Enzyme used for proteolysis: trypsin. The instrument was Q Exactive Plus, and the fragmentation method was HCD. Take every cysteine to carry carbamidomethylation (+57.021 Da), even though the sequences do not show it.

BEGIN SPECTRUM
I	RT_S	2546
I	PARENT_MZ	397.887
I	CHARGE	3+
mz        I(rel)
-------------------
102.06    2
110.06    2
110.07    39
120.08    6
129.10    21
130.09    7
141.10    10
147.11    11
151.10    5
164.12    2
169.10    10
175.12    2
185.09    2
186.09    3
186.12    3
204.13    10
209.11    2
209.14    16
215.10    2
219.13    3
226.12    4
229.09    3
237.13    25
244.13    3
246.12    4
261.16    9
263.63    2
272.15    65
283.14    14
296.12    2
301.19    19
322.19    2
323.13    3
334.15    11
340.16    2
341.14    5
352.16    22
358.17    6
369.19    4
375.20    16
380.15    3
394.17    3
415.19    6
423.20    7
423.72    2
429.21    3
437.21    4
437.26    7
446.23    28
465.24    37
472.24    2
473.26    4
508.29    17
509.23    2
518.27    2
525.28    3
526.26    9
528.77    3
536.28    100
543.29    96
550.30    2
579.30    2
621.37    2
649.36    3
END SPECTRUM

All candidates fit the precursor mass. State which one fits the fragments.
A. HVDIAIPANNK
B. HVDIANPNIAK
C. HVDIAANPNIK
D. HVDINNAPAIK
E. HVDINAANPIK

Answer: A
Per candidate, the matched b and y ions number 11 for A, 5 for B, 5 for C, 5 for D and 5 for E.

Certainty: 99%
Labelled peaks:
mz,ion
110.06,b2-H2O^2
110.07,immonium H
129.10,y1-H2O
130.09,y1-NH3
141.10,internal-PA-CO
147.11,y1
169.10,internal-PA
186.09,internal-AN
209.14,a2
215.10,internal-VD
229.09,internal-NN
237.13,b2
244.13,y2-NH3
261.16,y2
263.63,y5-NH3^2
272.15,y5^2
283.14,internal-PAN
334.15,b3-H2O
352.16,b3
358.17,y3-NH3
375.20,y3
429.21,y4-NH3
446.23,y4
465.24,b4
508.29,a5
518.27,b5-H2O
526.26,y5-NH3
536.28,b5
543.29,y5
621.37,a6
649.36,b6